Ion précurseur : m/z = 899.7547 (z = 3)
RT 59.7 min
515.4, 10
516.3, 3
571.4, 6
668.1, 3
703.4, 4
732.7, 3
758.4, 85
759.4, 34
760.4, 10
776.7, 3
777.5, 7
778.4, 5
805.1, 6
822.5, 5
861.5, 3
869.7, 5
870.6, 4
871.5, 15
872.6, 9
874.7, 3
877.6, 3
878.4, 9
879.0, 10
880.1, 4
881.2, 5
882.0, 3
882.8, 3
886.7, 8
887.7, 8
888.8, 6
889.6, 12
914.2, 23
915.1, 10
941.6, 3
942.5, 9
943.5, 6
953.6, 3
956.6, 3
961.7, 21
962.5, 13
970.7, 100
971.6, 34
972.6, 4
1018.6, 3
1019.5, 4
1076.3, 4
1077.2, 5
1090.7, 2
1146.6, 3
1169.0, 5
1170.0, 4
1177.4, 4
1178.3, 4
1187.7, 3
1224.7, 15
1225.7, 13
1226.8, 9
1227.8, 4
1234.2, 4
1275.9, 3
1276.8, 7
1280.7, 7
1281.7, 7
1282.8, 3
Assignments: 758.4 -> y7 | 871.5 -> y8 +I | 942.5 -> y9 +A | 1146.6 -> y11 +GF | 668.1 -> y13(2+) +GM | 1090.7 -> y22(2+) | 703.4 -> b7 | 878.4 -> b18(2+) | 914.2 -> b19(2+) +A | 970.7 -> b20(2+) +I | 961.7 -> b20-H2O(2+) | 759.4 -> y7 isotope | 872.6 -> y8 isotope | 943.5 -> y9 isotope
Best candidate: SNQTSGQSSGNSVEGMGFAIPSNDVVK, 0.90
Mods: none
Chemical formula: C110H177N33O44S
Calculated mass: 2696.2348 Da
Precursor error: +2.8 ppm
Bonds covered: 7 of 26
Protein: Serine protease (QP229_06205, A0AAW3HT93)
Location: 260-286
Protein's organism: Streptococcus agalactiae
Precursor neutral mass: 2696.242 Da

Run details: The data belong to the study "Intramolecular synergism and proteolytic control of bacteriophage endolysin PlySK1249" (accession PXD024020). Organisms in this study: Streptococcus agalactiae FSL S3-026 and Streptococcus dysgalactiae subsp. equisimilis SK1249. Peptides were produced with trypsin as the protease. Expect fragment mass errors of up to 0.5 m/z.